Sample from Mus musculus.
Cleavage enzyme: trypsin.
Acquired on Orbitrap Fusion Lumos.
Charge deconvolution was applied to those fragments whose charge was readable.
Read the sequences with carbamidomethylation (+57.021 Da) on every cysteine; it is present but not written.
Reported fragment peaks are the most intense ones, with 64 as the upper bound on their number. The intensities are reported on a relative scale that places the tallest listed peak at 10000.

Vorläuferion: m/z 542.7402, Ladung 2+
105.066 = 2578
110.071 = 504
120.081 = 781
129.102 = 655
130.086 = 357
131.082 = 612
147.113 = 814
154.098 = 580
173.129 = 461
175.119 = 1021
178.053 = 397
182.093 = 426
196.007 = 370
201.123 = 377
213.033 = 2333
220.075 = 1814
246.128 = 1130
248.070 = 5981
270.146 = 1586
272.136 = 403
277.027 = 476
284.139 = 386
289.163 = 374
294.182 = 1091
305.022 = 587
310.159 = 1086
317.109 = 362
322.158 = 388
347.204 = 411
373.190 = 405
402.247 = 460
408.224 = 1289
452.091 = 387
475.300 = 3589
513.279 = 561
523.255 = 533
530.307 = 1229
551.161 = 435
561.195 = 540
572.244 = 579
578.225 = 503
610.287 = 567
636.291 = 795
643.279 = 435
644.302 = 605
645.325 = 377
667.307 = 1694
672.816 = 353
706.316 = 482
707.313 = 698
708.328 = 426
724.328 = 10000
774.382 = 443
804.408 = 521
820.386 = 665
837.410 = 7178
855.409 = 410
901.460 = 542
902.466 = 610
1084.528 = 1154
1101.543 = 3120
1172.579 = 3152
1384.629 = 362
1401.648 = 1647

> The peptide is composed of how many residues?
10 amino acid residues.

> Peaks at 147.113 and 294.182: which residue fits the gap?
The gap amounts to 147.069; the matching residue is phenylalanine (F) at residue mass 147.068.

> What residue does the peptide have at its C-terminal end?
K, that is, lysine.

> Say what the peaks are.
mz,ion
120.081,imm F
129.102,y1-H2O
130.086,y1-NH3
147.113,y1
220.075,a2
248.070,b2
294.182,y2
317.109,internal SDN
408.224,y3
523.255,y4
610.287,y5
667.307,y6
706.316,y7-H2O
724.328,y7
820.386,y8-NH3
837.410,y8

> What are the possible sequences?
  SCLGGSDNFK | very strong

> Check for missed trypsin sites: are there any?
Zero.

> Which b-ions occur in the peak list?
b2.

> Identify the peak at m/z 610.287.
m/z 610.287 represents y5, namely the last 5 residues (SDNFK), charge 1+.